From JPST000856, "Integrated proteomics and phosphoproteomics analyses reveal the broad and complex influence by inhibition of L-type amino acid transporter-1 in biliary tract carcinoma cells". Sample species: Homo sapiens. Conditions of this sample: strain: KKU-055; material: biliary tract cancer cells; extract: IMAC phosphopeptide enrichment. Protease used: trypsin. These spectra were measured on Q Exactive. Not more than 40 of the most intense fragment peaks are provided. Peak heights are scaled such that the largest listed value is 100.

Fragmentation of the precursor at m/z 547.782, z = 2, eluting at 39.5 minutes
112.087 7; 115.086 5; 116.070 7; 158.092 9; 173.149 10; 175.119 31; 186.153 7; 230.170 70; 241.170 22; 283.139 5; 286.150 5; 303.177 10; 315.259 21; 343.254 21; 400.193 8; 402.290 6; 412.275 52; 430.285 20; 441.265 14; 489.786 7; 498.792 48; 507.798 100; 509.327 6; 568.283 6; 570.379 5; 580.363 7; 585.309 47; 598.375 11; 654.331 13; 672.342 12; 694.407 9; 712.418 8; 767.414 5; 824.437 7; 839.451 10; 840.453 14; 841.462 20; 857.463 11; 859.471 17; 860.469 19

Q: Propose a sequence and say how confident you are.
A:
* (+229.16)-LS(+79.97)PANQR (0.99)

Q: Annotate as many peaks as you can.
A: 112.087 -> immonium R-NH3 | 158.092 -> y1-NH3 | 175.119 -> y1 | 230.170 -> intact tag | 283.139 -> internal PAN | 286.150 -> y2-NH3 | 303.177 -> y2 | 315.259 -> a1 | 343.254 -> b1 | 400.193 -> y3-NH3 | 412.275 -> b2-H3PO4 | 498.792 -> p-H3PO4^2 | 509.327 -> b3-H3PO4 | 568.283 -> y5-NH3 | 580.363 -> b4-H3PO4 | 585.309 -> y5 | 654.331 -> y6-H3PO4 | 694.407 -> b5-H3PO4

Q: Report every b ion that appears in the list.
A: b1.

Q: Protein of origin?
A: Transcription intermediary factor 1-beta (TRIM28, Q13263), residues 696 to 702.

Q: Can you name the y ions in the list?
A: y1, y2 and y5.

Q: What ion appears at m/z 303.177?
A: m/z 303.177: y2, the last 2 residues (QR), charge 1+.